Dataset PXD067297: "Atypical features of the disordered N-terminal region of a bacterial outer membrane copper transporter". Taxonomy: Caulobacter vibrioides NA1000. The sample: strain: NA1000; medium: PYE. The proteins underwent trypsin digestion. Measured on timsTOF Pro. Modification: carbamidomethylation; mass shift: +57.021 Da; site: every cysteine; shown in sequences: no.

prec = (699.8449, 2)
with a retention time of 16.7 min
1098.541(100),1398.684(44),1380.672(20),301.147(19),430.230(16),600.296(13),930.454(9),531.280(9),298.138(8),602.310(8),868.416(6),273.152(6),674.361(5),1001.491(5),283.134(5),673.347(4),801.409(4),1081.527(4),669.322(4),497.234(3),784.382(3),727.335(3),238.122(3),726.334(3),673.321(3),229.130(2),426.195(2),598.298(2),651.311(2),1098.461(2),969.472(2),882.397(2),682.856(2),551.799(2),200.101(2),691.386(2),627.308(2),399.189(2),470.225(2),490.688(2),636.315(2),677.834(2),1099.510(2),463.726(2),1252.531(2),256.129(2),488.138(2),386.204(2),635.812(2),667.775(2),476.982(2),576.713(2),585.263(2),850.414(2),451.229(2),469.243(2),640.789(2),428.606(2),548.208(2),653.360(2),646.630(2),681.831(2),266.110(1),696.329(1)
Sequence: GAATPAEQAATPDAK (very strong, 99%)
PTMs: none | Calculated monoisotopic mass: 1397.6787 Da | Precursor mass error: -2.4 ppm | Bonds covered: 10 of 14 | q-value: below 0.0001 | From protein: Outer membrane protein (CCNA_03678, A0A0H3CFM0) | Residues: 29-43
Annotated peaks: 1098.541 is y11, 1398.684 is prec, 301.147 is b4, 430.230 is y4, 600.296 is y12^2, 930.454 is y9, 531.280 is y5, 298.138 is int PAE, 602.310 is y6, 868.416 is b10, 1001.491 is y10, 673.347 is y7, 801.409 is y8, 1081.527 is y11-NH3, 497.234 is int PAEQA, 784.382 is y8-NH3, 726.334 is b8, 426.195 is int PAEQ, 969.472 is b11, 200.101 is b3, 627.308 is y13-NH3^2, 399.189 is int TPAE, 636.315 is y13^2 13C, 635.812 is y13^2, 850.414 is b10-H2O, 451.229 is b6-H2O, 469.243 is b6